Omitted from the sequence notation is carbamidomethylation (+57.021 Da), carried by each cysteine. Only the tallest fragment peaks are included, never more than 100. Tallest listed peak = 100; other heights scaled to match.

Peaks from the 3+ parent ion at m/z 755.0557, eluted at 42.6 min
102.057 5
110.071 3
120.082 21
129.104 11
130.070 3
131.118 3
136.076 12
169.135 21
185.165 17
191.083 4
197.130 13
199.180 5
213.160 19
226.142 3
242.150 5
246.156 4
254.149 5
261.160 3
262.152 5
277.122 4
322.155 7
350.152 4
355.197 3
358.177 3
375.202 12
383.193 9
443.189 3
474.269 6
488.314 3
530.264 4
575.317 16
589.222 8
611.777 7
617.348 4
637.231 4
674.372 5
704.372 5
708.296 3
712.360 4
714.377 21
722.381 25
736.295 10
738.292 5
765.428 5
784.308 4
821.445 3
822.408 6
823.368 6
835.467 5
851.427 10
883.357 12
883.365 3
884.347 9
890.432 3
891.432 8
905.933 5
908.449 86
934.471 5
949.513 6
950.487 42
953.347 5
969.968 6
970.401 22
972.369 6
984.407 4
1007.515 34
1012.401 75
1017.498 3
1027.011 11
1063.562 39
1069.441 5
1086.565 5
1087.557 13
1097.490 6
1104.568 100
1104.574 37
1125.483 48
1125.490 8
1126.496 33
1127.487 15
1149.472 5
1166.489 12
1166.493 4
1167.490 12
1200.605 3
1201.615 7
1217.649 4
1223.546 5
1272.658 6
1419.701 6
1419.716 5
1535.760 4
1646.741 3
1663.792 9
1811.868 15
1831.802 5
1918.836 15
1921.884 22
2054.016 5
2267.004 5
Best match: VLIQFEDFANHNAFELLSR
Estimated probability: 90%
Theoretical neutral mass: 2262.1433 Da
Bonds covered: 7 of 18
Protein: Malic enzyme (E6C27_scaffold82G003800, A0A5A7VH34)
Location: 276-294
Organism: Cucumis melo
Residues the ladder does not order: V1-L2, I3-A9, A13-E15, S18-R19
Marked peaks:
imm H 110.071
imm F 120.082
a2 185.165
b2 213.160
y2 262.152
y4 488.314
y14-NH3++ 823.368
y7 835.467
y8 949.513
y17-NH3++ 1017.498
b9 1063.562
y9 1086.565
y10 1200.605

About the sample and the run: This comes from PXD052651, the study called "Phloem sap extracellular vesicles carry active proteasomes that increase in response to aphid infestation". The sample analysed here came from Cucumis melo var. momordica. Recorded for this sample: material: phloem sap extracellular vesicles. Protease used: trypsin. Note that the instrument was TripleTOF 5600.